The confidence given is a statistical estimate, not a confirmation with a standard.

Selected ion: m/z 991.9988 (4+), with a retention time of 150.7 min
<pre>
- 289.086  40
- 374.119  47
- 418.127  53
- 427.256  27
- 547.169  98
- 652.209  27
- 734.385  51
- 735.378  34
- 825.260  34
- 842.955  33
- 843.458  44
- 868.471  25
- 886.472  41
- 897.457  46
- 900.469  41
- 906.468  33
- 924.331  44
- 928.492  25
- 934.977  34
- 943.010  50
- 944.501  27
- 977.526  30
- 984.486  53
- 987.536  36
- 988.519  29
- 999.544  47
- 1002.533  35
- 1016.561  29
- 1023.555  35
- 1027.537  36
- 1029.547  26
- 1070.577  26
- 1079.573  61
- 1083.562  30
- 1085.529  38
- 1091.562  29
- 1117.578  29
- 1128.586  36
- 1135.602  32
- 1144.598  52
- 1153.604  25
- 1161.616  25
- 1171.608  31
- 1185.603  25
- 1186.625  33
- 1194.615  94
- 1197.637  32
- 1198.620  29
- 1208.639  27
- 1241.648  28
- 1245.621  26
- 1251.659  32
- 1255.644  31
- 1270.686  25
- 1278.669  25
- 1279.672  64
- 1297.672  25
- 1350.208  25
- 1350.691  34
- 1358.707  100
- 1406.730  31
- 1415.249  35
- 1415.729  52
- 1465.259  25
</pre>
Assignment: [Acetyl]-MDEEYDVIVLGTGLTEC[Carbamidomethyl]ILSGIMSVNGKKVLHMDR
Estimated probability: 0.90
Could also be: none found
Mods: acetylation on the N-terminus and carbamidomethylation on C17 | Chemical formula: C170H282N44O56S4 | Backbone bonds with an ion: 15 of 34 | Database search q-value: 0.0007 | Species: Mus musculus | Residues whose order the peaks leave open: M1-D2, Y5-D6, I8-V9, G11-T12, G13-L14, T15-E16, G21-V25, N26-R35
Assignments: 289.09 b2+, 374.12 internal-DEE, 418.13 b3+, 427.26 internal-DVIV, 547.17 b4+, 825.26 b6+, 842.96 y15++, 843.46 y15++ M+1, 886.47 y16++, 924.33 b7+, 943.01 y17++, 999.54 y18++, 1070.58 y19-H2O++, 1079.57 y19++, 1185.60 y21-H2O++, 1194.62 y21++, 1197.64 y10+, 1279.67 y23++, 1350.21 y25-NH3++, 1358.71 y25++, 1406.73 y26-NH3++, 1415.25 y26++

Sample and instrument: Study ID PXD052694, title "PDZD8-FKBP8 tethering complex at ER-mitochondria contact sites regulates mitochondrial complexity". The sample comes from Mus musculus. Sample details: strain: Neuro2a; material: cells; genotype: Pdzd8-V5-TurboID knock-in; treatment: biotin; dose: 50 µM; time: 30 min; medium: DMEM complete; extract: streptavidin-enriched biotinylated peptides. Digestion was done with trypsin. The peptides were measured on Q Exactive.